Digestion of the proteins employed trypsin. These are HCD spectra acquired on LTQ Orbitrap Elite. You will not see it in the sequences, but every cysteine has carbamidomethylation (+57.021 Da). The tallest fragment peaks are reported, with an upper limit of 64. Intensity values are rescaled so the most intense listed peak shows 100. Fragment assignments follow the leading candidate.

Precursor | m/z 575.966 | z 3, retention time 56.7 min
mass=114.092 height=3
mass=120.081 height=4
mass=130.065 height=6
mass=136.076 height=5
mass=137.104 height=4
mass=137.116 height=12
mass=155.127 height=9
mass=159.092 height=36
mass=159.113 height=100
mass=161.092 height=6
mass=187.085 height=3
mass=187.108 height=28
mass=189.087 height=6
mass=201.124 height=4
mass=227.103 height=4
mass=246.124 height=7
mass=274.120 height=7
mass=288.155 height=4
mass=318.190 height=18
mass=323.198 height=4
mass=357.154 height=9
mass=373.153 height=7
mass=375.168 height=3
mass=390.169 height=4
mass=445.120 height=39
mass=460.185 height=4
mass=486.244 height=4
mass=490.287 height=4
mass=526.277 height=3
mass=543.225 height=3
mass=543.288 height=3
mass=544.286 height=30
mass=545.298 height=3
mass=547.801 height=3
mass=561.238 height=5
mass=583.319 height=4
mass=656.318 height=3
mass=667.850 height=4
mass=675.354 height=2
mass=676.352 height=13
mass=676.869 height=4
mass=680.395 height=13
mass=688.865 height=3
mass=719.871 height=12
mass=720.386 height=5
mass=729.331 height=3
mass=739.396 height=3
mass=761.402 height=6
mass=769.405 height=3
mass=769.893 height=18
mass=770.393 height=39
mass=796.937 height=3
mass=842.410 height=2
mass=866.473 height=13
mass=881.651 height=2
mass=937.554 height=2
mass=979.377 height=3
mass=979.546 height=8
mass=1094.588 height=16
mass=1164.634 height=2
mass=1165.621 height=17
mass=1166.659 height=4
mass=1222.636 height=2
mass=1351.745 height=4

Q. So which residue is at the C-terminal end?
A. That is lysine (K).

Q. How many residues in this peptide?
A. 14 residues.

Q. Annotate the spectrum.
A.
155.127 → y1
318.190 → y2
544.286 → y4
680.395 → y5
866.473 → y6
490.287 → y7^2
1094.588 → y8
547.801 → y8^2
1165.621 → y9
583.319 → y9^2
676.352 → y10^2
719.871 → y11^2
770.393 → y12^2
187.108 → b2
288.155 → b3
137.116 → y1-18
526.277 → y4-18
842.410 → b8-18
159.113 → a2
161.092 → TS-28 internal
189.087 → TS internal
201.124 → VT internal
227.103 → PE internal
246.124 → SW-28 internal
274.120 → SW internal
323.198 → WK[Label:13C(6)15N(2)] internal
357.154 → TSW-18 internal
373.153 → WAD internal
375.168 → TSW internal
390.169 → PEY internal
460.185 → SWAD internal
136.076 → imm(Y)
159.092 → imm(W)

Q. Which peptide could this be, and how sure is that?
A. SVTSWADLWK[Label:13C(6)15N(2)]PEYK[Label:13C(6)15N(2)]
Est. probability: 0.99
Next best: none in contention